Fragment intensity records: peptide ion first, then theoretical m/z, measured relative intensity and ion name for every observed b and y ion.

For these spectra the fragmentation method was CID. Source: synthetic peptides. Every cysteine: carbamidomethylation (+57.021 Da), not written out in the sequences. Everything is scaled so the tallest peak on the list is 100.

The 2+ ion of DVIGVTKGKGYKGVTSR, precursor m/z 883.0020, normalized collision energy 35
328.187[1.0%](b3) 363.199[4.0%](y3) 385.208[13.0%](b4) 385.724[2.0%](b8++) 462.267[2.0%](y4) 484.277[5.0%](b5)
498.285[1.0%](y9++) 519.289[13.0%](y5) 526.796[1.0%](y10++) 585.324[6.0%](b6) 590.844[8.0%](y11++) 623.861[2.0%](b12++)
641.367[13.0%](y12++) 647.383[9.0%](y6) 690.902[5.0%](y13++) 701.906[3.0%](b14++) 713.419[2.0%](b7) 719.412[39.0%](y14++)
752.430[4.0%](b15++) 770.441[7.0%](b8) 775.954[44.0%](y15++) 795.946[2.0%](b16++) 810.447[11.0%](y7) 825.489[59.0%](y16++)
867.468[43.0%](y8) 898.536[10.0%](b9) 955.557[4.0%](b10) 995.563[17.0%](y9) 1052.585[100.0%](y10) 1118.620[5.0%](b11)
1180.680[24.0%](y11) 1246.715[8.0%](b12) 1281.727[44.0%](y12) 1380.796[3.0%](y13) 1402.805[5.0%](b14) 1437.817[10.0%](y14)
1503.853[1.0%](b15) 1590.885[4.0%](b16)

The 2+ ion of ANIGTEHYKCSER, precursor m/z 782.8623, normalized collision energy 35
299.171[6.2%](b3) 421.695[10.4%](y6++) 490.224[25.0%](y7++) 551.224[68.8%](y4) 605.269[14.6%](y9++) 633.780[47.9%](y10++)
679.319[56.2%](y5) 690.322[93.8%](y11++) 723.342[52.1%](b7) 747.344[52.1%](y12++) 842.383[100.0%](y6) 886.405[37.5%](b8)
979.441[79.2%](y7) 1014.500[35.4%](b9) 1108.484[25.0%](y8) 1174.531[12.5%](b10) 1209.532[6.2%](y9) 1266.553[62.5%](y10)
1379.637[10.4%](y11) 1390.606[22.9%](b12)

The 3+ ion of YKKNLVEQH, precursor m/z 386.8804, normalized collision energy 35
146.586[3.0%](b2++) 156.077[46.0%](y1) 256.627[7.0%](y4++) 267.655[9.0%](b4++) 284.135[10.0%](y2) 292.166[12.0%](b2)
313.169[2.0%](y5++) 324.197[22.0%](b5++) 370.190[4.0%](y6++) 373.732[100.0%](b6++) 413.178[71.0%](y3) 420.261[7.0%](b3)
434.238[70.0%](y7++) 438.253[28.0%](b7++) 498.285[48.0%](y8++) 502.282[21.0%](b8++) 512.246[58.0%](y4) 534.303[7.0%](b4)
625.330[6.0%](y5) 647.388[8.0%](b5) 739.373[4.0%](y6) 746.456[3.0%](b6) 867.468[1.0%](y7) 875.499[2.0%](b7)

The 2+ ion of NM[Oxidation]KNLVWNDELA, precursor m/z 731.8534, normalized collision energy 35
262.086[4.0%](b2) 332.182[1.0%](y3) 358.692[8.0%](b6++) 390.181[2.0%](b3) 447.209[4.0%](y4) 504.223[3.0%](b4)
508.753[1.0%](b8++) 561.251[14.0%](y5) 566.266[6.0%](b9++) 601.314[2.0%](y10++) 617.308[23.0%](b5) 630.788[33.0%](b10++)
674.832[5.0%](y11++) 687.330[68.0%](b11++) 716.376[100.0%](b6) 747.331[57.0%](y6) 846.399[16.0%](y7) 902.455[39.0%](b7)
959.483[4.0%](y8) 1016.498[12.0%](b8) 1073.526[5.0%](y9) 1131.525[5.0%](b9) 1201.621[7.0%](y10) 1260.568[7.0%](b10)

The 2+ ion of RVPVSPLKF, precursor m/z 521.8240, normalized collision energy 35
166.086[5.4%](y1) 256.177[2.7%](b2) 294.181[10.8%](y2) 375.237[8.1%](b7++) 439.285[8.1%](b8++) 452.298[8.1%](b4)
504.318[27.0%](y4) 539.330[21.6%](b5) 749.467[100.0%](b7) 877.562[8.1%](b8)

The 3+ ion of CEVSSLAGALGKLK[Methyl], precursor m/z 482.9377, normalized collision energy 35
161.128[2.0%](y1) 201.657[2.0%](y3++) 230.168[1.0%](y4++) 274.213[3.0%](y2) 286.710[4.0%](y5++) 290.081[21.0%](b2)
322.229[4.0%](y6++) 350.739[14.0%](y7++) 386.258[15.0%](y8++) 389.149[15.0%](b3) 402.307[6.0%](y3) 442.800[12.0%](y9++)
459.329[29.0%](y4) 476.181[20.0%](b4) 486.316[2.0%](y10++) 529.832[81.0%](y11++) 563.213[2.0%](b5) 572.413[13.0%](y5)
579.366[100.0%](y12++) 587.300[3.0%](b12++) 643.450[13.0%](y6) 676.297[3.0%](b6) 700.472[14.0%](y7) 771.509[5.0%](y8)
804.356[2.0%](b8) 875.393[3.0%](b9)

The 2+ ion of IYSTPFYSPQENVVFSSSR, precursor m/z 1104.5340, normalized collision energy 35
349.183[2.0%](y3) 436.215[9.0%](y4) 562.287[1.0%](b5) 583.283[22.0%](y5) 625.312[3.0%](y11++) 682.352[17.0%](y6)
709.356[2.0%](b6) 750.360[2.0%](y13++) 781.420[4.0%](y7) 872.419[100.0%](b7) 895.463[10.0%](y8) 922.944[35.0%](y16++)
959.451[3.0%](b8) 966.460[10.0%](y17++) 1024.506[5.0%](y9) 1047.992[2.0%](y18++) 1152.564[3.0%](y10) 1249.617[94.0%](y11)
1313.605[2.0%](b11) 1336.649[87.0%](y12) 1427.648[1.0%](b12) 1499.713[21.0%](y13) 1526.716[5.0%](b13) 1625.785[5.0%](b14)
1646.781[4.0%](y14) 1743.834[26.0%](y15) 1772.853[3.0%](b15)

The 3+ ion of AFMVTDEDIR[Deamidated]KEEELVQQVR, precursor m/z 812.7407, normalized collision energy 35
274.187[9.0%](y2) 350.153[8.0%](b3) 371.732[1.0%](y6++) 402.246[20.0%](y3) 436.253[8.0%](y7++) 449.222[4.0%](b4)
500.775[2.0%](y8++) 530.305[72.0%](y4) 550.269[4.0%](b5) 565.296[4.0%](y9++) 629.373[54.0%](y5) 654.319[7.0%](b11++)
665.296[17.0%](b6) 707.886[7.0%](y11++) 718.840[10.0%](b12++) 742.457[20.0%](y6) 764.428[5.0%](y12++) 783.361[27.0%](b13++)
794.339[17.0%](b7) 847.883[53.0%](b14++) 871.500[15.0%](y7) 886.463[8.0%](y14++) 904.425[81.0%](b15++) 909.366[2.0%](b8)
943.976[44.0%](y15++) 953.959[85.0%](b16++) 994.500[38.0%](y16++) 1000.542[9.0%](y8) 1017.988[22.0%](b17++) 1022.450[10.0%](b9)
1044.034[14.0%](y17++) 1082.017[47.0%](b18++) 1109.555[24.0%](y18++) 1131.552[100.0%](b19++) 1179.535[5.0%](b10) 1183.089[1.0%](y19++)
1307.630[2.0%](b11) 1436.673[2.0%](b12) 1565.715[2.0%](b13) 1807.842[2.0%](b15) 1906.910[3.0%](b16)

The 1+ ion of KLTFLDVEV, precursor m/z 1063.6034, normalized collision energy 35
343.234[2.0%](b3) 490.302[7.0%](b4) 574.308[2.0%](y5) 603.386[22.0%](b5) 718.413[48.0%](b6) 721.377[2.0%](y6)
817.482[93.0%](b7) 822.424[3.0%](y7) 935.508[2.0%](y8) 946.524[100.0%](b8)

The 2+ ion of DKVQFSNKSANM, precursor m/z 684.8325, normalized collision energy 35
244.129[14.6%](b2) 264.101[14.6%](y2) 335.138[2.1%](y3) 343.198[22.9%](b3) 410.203[3.1%](b7++) 422.170[5.2%](y4)
471.256[13.5%](b4) 474.251[1.0%](b8++) 513.737[3.1%](y9++) 517.767[6.2%](b9++) 550.265[16.7%](y5) 553.285[18.8%](b10++)
563.271[3.1%](y10++) 610.307[100.0%](b11++) 618.325[34.4%](b5) 627.319[53.1%](y11++) 664.308[24.0%](y6) 705.357[9.4%](b6)
751.340[57.3%](y7) 819.400[10.4%](b7) 898.409[76.0%](y8) 947.495[33.3%](b8) 1026.467[45.8%](y9) 1034.526[9.4%](b9)
1105.564[49.0%](b10) 1125.536[51.0%](y10) 1219.607[2.1%](b11)

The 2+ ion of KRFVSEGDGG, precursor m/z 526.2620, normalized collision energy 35
248.088[3.0%](y3) 285.203[5.0%](b2) 305.109[4.0%](y4) 374.211[4.0%](b6++) 402.722[2.0%](b7++) 432.272[3.0%](b3)
434.152[4.0%](y5) 460.235[100.0%](b8++) 462.215[3.0%](y9++) 488.746[10.0%](b9++) 531.340[1.0%](b4) 618.372[3.0%](b5)
620.252[2.0%](y7) 747.415[16.0%](b6) 767.321[6.0%](y8) 804.436[7.0%](b7) 919.463[1.0%](b8) 923.422[4.0%](y9)

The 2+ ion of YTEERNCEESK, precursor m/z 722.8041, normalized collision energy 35
234.145[23.0%](y2) 265.118[6.0%](b2) 363.187[8.0%](y3) 394.161[2.0%](b3) 461.706[2.0%](y7++) 492.230[5.0%](y4)
523.203[7.0%](b4) 526.227[15.0%](y8++) 541.714[3.0%](b8++) 590.749[18.0%](y9++) 606.235[6.0%](b9++) 641.272[17.0%](y10++)
649.751[13.0%](b10++) 652.261[8.0%](y5) 679.305[16.0%](b5) 766.304[9.0%](y6) 793.348[20.0%](b6) 922.405[23.0%](y7)
953.378[13.0%](b7) 1051.447[17.0%](y8) 1082.421[43.0%](b8) 1180.490[4.0%](y9) 1211.463[100.0%](b9) 1281.538[8.0%](y10)
1298.495[18.0%](b10)

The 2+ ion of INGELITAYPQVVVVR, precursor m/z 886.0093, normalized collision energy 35
274.187[1.0%](y2) 373.256[4.0%](y3) 414.198[9.0%](b4) 472.324[10.0%](y4) 480.287[2.0%](y8++) 527.282[13.0%](b5)
566.330[1.0%](y10++) 571.393[3.0%](y5) 640.366[14.0%](b6) 679.414[3.0%](y12++) 699.451[10.0%](y6) 741.414[9.0%](b7)
743.935[3.0%](y13++) 772.446[8.0%](y14++) 796.504[100.0%](y7) 812.451[28.0%](b8) 829.467[9.0%](y15++) 959.567[97.0%](y8)
975.515[29.0%](b9) 1030.604[36.0%](y9) 1072.567[2.0%](b10) 1131.652[80.0%](y10) 1200.626[1.0%](b11) 1244.736[22.0%](y11)
1299.694[4.0%](b12) 1357.820[7.0%](y12) 1398.763[6.0%](b13) 1497.831[2.0%](b14) 1596.900[4.0%](b15)